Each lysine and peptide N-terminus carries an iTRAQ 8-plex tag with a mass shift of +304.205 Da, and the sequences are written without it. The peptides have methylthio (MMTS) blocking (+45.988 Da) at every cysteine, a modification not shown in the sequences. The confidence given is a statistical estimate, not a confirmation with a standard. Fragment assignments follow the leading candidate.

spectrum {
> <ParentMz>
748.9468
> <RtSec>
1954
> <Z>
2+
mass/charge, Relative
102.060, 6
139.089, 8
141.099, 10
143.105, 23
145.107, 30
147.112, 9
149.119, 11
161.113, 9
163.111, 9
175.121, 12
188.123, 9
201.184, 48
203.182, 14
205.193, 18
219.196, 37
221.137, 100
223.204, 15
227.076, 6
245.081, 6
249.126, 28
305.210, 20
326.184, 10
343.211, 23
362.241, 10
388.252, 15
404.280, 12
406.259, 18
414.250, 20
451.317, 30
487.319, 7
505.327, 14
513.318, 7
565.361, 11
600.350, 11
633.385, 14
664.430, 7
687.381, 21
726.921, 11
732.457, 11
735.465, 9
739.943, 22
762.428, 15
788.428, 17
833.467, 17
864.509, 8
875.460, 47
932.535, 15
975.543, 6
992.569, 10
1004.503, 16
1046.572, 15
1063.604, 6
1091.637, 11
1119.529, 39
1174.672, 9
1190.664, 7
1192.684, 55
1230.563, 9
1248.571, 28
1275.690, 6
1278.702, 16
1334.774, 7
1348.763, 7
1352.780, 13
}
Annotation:
y1+ 451.317
y2+ 565.361
y3+ 664.430
y4+ 735.465
y5+ 864.509
y6+ 992.569
y7+ 1091.637
b1+ 406.259
b2+ 505.327
b3+ 633.385
b4+ 762.428
b5+ 833.467
b6+ 932.535
b7+ 1046.572
y6-NH3+ 975.543
b2-H2O+ 487.319
precursor-H2O++ 739.943
whole tag 305.210
Peptide: TVQEAVNK [99%]
Mods: only the fixed ones; Chemical formula: C51[13C]14H113N17[15N]2O20; Matched intensity: 23%; Cleavages seen: 7 of 7; Precursor neutral mass: 1495.879 Da; Order taken from the database: none

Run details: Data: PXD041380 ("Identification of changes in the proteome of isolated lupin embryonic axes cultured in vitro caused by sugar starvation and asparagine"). Species listed for the study: Lupinus albus and Lupinus mutabilis. Conditions of this sample: material: embryonic axes; time: 96 h in vitro culture; medium: Heller medium. Peptides were produced with trypsin as the protease. Instrument of acquisition: Q Exactive.